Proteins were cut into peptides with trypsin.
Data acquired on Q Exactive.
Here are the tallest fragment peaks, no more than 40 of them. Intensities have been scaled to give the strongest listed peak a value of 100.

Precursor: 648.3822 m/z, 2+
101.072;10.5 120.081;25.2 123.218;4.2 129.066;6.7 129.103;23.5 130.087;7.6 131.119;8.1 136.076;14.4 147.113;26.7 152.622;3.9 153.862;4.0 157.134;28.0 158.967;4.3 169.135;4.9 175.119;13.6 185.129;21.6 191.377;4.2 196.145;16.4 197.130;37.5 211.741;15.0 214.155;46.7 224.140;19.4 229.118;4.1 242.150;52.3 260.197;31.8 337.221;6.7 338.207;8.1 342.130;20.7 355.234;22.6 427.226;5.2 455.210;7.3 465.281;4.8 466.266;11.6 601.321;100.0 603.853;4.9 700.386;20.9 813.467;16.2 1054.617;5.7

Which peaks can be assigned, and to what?
y1 = 147.113, y2 = 260.197, y5 = 601.321, y6 = 700.386, y7 = 813.467, y9 = 1054.617, b2 = 242.150, b3 = 355.234, y1-H2O = 129.103, y1-NH3 = 130.087, b2-H2O = 224.140, b3-H2O = 337.221, b3-NH3 = 338.207, b4-H2O = 465.281, b4-NH3 = 466.266, a1 = 101.072, a2 = 214.155, VP-CO internal = 169.135, VP internal = 197.130, DL internal = 229.118, PED internal = 342.130, PEDL internal = 455.210

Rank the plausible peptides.
QLLQLVPEDLK (confidence 99%)

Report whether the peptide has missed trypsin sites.
No missed cleavages.

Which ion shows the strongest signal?
The identity of the m/z 601.321 peak is y5: the last 5 residues (PEDLK), charge 1+.

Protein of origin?
DNA topoisomerase 3 (topB, P96583), residues 546 to 556.